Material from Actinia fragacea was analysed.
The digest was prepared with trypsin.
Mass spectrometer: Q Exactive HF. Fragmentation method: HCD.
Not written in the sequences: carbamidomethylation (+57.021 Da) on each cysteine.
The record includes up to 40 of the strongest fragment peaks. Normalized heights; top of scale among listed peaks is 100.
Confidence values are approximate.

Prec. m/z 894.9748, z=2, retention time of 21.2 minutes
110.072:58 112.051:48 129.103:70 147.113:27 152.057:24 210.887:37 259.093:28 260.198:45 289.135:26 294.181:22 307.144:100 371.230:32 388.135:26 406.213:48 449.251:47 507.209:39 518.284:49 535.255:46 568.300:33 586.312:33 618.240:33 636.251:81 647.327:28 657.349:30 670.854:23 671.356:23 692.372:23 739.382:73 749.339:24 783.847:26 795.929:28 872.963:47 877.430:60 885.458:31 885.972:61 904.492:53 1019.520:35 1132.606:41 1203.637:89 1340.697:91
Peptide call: TPLHHAIDAGKIEVCK
Estimated confidence: 99%
Modified residues: only the fixed ones
Monoisotopic mass: 1787.9352 Da
Precursor mass error: -0.1 ppm
Share of listed intensity explained: 66%
Bond coverage: 11 of 15
Protein match: Myotrophin-like (LOC116307112, A0A6P8J7P5)
Location: 36-51
Observed mass: 1787.935 Da
Order taken from the database: T1-P2, A9-I12
Peak annotations: 307.144 y2, 1340.697 y12, 1203.637 y11, 739.382 y13^2, 129.103 y1-18, 885.972 p-18^2, 110.072 imm(H), 904.492 y8, 406.213 y3, 449.251 b4, 535.255 y4, 1132.606 y10, 1019.520 y9, 586.312 b5, 568.300 b5-18, 371.230 int(KIE), 885.458 b8, 657.349 b6, 795.929 y14^2, 147.113 y1, 289.135 y2-18, 671.356 y12^2 13C, 670.854 y12^2, 692.372 b13^2, 294.181 b3-18